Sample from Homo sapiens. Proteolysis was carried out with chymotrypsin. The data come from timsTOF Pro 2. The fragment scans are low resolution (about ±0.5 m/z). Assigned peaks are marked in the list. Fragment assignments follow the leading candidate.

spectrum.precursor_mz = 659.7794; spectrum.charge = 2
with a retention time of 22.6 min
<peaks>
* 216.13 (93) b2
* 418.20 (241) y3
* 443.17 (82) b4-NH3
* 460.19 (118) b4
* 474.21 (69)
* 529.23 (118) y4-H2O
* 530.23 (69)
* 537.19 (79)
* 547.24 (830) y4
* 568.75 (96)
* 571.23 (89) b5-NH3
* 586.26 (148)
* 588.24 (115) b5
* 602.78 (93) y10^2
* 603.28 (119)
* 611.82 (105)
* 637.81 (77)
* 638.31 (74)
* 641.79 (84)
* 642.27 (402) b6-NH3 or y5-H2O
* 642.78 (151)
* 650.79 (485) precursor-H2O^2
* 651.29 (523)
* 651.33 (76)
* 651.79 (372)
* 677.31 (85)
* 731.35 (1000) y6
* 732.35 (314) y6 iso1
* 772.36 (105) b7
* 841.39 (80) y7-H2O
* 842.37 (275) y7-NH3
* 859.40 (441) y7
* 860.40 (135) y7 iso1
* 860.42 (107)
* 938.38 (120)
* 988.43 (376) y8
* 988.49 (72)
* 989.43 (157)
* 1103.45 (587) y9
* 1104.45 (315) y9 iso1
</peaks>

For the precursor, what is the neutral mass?
The value is 1317.544 Da, the product of (m/z − 1.00728) and 2.

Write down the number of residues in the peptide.
Length: 11 residues.

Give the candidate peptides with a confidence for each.
NTDEQALEDHF (prob. 0.99)